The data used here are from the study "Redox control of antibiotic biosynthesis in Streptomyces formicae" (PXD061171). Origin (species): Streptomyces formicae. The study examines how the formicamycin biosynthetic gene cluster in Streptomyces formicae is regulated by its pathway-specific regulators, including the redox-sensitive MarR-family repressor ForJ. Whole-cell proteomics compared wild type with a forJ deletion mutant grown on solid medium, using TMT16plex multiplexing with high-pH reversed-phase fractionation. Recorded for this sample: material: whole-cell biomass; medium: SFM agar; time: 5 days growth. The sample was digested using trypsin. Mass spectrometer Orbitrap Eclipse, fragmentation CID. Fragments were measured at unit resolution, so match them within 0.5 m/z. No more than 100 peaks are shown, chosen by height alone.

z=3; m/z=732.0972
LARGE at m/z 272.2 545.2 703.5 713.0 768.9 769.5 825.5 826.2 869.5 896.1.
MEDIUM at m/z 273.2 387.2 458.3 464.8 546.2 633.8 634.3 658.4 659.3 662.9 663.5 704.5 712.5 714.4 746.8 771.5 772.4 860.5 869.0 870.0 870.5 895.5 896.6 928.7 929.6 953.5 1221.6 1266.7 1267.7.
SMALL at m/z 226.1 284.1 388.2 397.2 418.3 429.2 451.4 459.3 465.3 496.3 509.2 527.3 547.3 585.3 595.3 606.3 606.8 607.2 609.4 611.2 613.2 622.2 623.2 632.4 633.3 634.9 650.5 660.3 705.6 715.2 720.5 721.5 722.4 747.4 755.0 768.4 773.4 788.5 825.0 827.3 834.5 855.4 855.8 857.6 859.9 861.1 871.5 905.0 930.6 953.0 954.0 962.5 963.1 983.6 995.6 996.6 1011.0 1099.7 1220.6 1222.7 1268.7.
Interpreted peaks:
mz,ion
272.2,y2+
387.2,y3+
388.2,y3+ iso1
458.3,y4+
459.3,y4+ iso1
545.2,y5+
546.2,y5+ iso1
585.3,y11++
606.3,b10++
632.4,b3+
634.3,y12++
658.4,y6+
659.3,y6+ iso1
662.9,b11++
703.5,b4+
704.5,b4+ iso1
712.5,b12++
746.8,y15++
768.9,b13++
771.5,y7+
772.4,y7+ iso1
825.5,b14++
860.5,b15-H2O++ or b15-NH3++
869.5,b15++
895.5,b16-H2O++
928.7,b7+
929.6,b7+ iso1
983.6,y9+
1266.7,y12+
Hits:
1. [TMTpro]-LTLAPGAPADLVLLSADPR 0.99
Formula: C93[13C]7H169N23[15N]2O29
Mass error: +0.2 ppm
Intensity explained: 52%
Bond coverage: 12 of 18
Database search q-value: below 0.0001
Source protein: Exoenzymes regulatory protein AepA in lipid-linked oligosaccharide synthesis cluster (KY5_0439c, A0A291Q1R6)
Protein positions: 494-512
Measured neutral mass: 2193.270 Da